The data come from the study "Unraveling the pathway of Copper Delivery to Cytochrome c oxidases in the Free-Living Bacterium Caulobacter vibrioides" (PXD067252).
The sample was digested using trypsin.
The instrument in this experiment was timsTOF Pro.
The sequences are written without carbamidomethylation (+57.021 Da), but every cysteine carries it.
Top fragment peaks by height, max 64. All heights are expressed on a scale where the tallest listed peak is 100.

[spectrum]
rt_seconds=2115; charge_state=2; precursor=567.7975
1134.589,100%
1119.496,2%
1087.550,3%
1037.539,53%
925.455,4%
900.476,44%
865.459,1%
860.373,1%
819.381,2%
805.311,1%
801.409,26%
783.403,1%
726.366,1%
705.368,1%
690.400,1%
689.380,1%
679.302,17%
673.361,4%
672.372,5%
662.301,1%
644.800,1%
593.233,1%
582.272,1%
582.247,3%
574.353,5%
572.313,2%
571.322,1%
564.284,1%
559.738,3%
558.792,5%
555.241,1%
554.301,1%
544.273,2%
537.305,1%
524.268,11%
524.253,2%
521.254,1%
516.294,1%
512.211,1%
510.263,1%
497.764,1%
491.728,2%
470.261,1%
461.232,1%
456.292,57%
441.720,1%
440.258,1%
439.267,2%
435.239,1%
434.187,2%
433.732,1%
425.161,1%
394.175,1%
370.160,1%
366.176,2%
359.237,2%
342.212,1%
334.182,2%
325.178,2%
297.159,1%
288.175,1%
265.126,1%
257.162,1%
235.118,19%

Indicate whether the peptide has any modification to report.
None.

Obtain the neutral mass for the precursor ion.
Using (m/z − 1.00728) × 2, the mass is 1133.580 Da.

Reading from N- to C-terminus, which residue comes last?
Arginine, symbol R.

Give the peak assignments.
1134.589 p, 456.292 y4, 1037.539 y9, 900.476 y8, 801.409 y7, 235.118 b2, 679.302 b6, 558.792 p-18^2, 672.372 y6, 439.267 y4-17, 334.182 b3, 359.237 y3, 366.176 int. HVE, 571.322 y5, 564.284 b5, 342.212 y3-17, 783.403 y7-18, 554.301 y5-17, 510.263 y9-18^2

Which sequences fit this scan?
PHVETDPALR
Probability: 0.99
Lower-ranked matches: -

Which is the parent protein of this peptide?
Acetyltransferase (CCNA_00937, A0A0H3C869), residues 37 to 46.

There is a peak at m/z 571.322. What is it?
Identity of m/z 571.322: y5 - the last 5 residues (DPALR), charge 1+.

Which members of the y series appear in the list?
y3, y4, y5, y6, y7, y8 and y9.